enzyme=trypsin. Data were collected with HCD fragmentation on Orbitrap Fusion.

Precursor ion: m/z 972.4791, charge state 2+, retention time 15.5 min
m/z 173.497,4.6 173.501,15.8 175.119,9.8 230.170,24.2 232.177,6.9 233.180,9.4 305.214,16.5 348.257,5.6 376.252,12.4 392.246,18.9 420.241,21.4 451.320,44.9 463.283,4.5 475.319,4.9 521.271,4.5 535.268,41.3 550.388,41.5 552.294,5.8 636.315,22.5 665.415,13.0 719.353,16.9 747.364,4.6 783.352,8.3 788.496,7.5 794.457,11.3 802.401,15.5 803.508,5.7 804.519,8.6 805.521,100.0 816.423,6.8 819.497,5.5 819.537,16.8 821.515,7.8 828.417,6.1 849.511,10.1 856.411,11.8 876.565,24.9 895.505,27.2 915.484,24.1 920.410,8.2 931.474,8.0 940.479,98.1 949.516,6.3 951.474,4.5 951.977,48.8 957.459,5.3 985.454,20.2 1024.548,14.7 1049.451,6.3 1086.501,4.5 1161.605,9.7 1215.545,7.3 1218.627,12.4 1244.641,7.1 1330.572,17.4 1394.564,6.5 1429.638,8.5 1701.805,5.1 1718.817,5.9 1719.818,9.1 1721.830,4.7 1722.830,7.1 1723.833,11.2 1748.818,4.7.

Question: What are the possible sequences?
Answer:
- (tmtpro)-DDTM(ox)HETEDVK(tmtpro) (99%)

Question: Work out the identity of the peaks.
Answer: 940.479 precursor-CH4SO 2+ | 451.320 y1 | 550.388 y2 | 535.268 b2 | 895.505 y5 | 636.315 b3 | 420.241 b1 | 985.454 b6-CH4SO | 392.246 a1 | 1330.572 b9-CH4SO | 719.353 b4-CH4SO | 305.214 cleaved tag | 1024.548 y6 | 665.415 y3 | 856.411 b5-CH4SO | 794.457 y4 | 1161.605 y7 | 1429.638 b10-CH4SO | 783.352 b4 | 920.410 b5 | 1215.545 b8-CH4SO | 1244.641 y8-CH4SO | 1394.564 b9 | 1049.451 b6 | 1086.501 b7-CH4SO

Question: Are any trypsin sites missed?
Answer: No, none.